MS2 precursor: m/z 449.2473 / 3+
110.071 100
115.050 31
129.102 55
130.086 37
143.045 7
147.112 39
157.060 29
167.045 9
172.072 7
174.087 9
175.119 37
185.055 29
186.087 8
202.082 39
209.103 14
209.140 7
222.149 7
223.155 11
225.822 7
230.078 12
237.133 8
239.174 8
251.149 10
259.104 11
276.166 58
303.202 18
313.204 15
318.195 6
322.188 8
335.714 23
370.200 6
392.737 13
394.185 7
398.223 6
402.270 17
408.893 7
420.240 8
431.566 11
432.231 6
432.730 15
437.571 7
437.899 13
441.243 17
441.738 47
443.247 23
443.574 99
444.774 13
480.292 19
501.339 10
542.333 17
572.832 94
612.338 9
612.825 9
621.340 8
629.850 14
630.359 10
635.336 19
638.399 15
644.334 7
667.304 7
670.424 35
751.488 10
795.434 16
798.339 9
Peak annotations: immonium H (110.071), p-NH3+++ (443.574), y(11)++ (572.832), y(1)-H2O (129.102), b(2) (202.082), y(1) (147.112), y(1)-NH3 (130.086), b(2)-NH3 (185.055), p-H2O+++ (443.247), y(9)++ (480.292), y(3) (303.202), y(4) (402.270), y(6) (638.399), y(12)++ (629.850), AH internal (209.103), y(8)++ (444.774), b(3) (259.104), HI-CO internal (223.155), HI internal (251.149), y(7) (751.488), y(5) (501.339), a(2) (174.087), HV internal (237.133), GQ internal (186.087), y(12)-NH3++ (621.340), y(12)+++ (420.240), AHI internal (322.188), NG internal (172.072), HV-CO internal (209.140), GQAH internal (394.185)
Possible sequences:
- SNGQAHIHVVGVK, very strong
Theoretical neutral mass: 1344.7262 Da
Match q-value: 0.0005
From protein: AT-rich interactive domain-containing protein 2 (ARID2, Q68CP9)
Location: 588-600
Species: Homo sapiens
Measured neutral mass: 1344.720 Da
Order not shown by the fragments: G11-V12

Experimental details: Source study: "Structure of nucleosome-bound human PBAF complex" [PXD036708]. Species: Homo sapiens. Sample details: strain: Expi293F; material: purified recombinant PBAF complex bound to acetylated nucleosome; treatment: DSS cross-linking with ADP-BeF3. Peptides were generated by digestion with trypsin. Instrument: Q Exactive; fragmentation: HCD.